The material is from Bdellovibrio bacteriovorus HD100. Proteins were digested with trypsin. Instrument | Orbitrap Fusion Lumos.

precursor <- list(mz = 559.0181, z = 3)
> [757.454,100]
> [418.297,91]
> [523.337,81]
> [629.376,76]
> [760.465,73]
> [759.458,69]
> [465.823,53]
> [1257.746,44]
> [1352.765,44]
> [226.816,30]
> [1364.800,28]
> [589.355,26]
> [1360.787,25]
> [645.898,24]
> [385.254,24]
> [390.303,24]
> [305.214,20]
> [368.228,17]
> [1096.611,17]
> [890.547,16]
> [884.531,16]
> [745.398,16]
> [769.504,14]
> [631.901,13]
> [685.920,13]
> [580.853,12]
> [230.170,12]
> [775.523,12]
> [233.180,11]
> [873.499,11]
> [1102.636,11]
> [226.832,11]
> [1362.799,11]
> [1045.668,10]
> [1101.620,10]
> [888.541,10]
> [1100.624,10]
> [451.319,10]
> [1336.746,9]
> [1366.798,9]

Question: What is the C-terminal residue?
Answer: Arginine, written R.

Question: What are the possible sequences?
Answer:
#1 [TMTpro]-LPDDK[TMTpro]LPLR | confident

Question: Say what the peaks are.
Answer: 305.214 -> tag ion, 368.228 -> y3-NH3+, 385.254 -> y3+, 390.303 -> a1+, 418.297 -> b1+, 465.823 -> y5++, 523.337 -> y6++, 580.853 -> y7++, 589.355 -> b5++, 629.376 -> y8++, 645.898 -> b6++, 745.398 -> b4+, 873.499 -> internal PDDK[TMTpro]L, 1045.668 -> y6+, 1257.746 -> y8+

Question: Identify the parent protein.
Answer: Pyruvate kinase (AZI86_13575, A0A150WJP0), residues 479 to 487.

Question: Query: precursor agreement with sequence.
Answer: Theoretical m/z = 559.0181, thus error = 0.0 ppm.

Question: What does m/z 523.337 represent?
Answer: The ion observed at m/z 523.337 is y6++. It represents the last 6 residues (DKLPLR), charge 2+.

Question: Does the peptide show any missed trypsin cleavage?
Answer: Cleavage was missed after K5, for a total of 1.